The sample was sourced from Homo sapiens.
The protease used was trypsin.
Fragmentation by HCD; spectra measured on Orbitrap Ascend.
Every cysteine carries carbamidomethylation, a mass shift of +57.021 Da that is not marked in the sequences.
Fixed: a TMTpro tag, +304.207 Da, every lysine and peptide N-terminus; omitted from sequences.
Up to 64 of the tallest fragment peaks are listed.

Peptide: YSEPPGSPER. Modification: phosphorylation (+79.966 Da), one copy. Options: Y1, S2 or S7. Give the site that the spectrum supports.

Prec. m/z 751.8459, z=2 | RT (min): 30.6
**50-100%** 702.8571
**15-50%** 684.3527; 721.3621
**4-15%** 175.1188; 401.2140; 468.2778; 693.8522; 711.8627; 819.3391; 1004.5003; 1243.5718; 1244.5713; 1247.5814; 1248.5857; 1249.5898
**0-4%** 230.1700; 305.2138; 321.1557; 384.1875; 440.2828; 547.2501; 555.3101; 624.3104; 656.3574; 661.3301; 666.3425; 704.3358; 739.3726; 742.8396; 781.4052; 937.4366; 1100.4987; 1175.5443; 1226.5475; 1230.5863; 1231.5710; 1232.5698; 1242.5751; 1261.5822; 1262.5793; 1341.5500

The site of modification is S7; the peptide is YSEPPGS[+79.9663]PER. What is seen for b2 at 555.3101, b3 at 684.3527 and y7 at 819.3391 fits S7 and does not fit S2. Take b1 at 468.2778, b3 at 684.3527 and y7 at 819.3391: this evidence fits S7 and not Y1.

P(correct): 99%
Labelled peaks:
y1: 175.12
whole tag: 305.21
y3-NH3: 384.19
y3: 401.21
a1: 440.28
b1: 468.28
b2: 555.31
y6-H3PO4: 624.31
a3: 656.36
b3-H2O: 666.34
b3: 684.35
precursor-H3PO4²⁺: 702.86
y7-H3PO4: 721.36
precursor-H2O²⁺: 742.84
b4: 781.41
y7: 819.34
y9-H3PO4: 937.44
b7-H3PO4: 1004.50
b9-H3PO4: 1230.59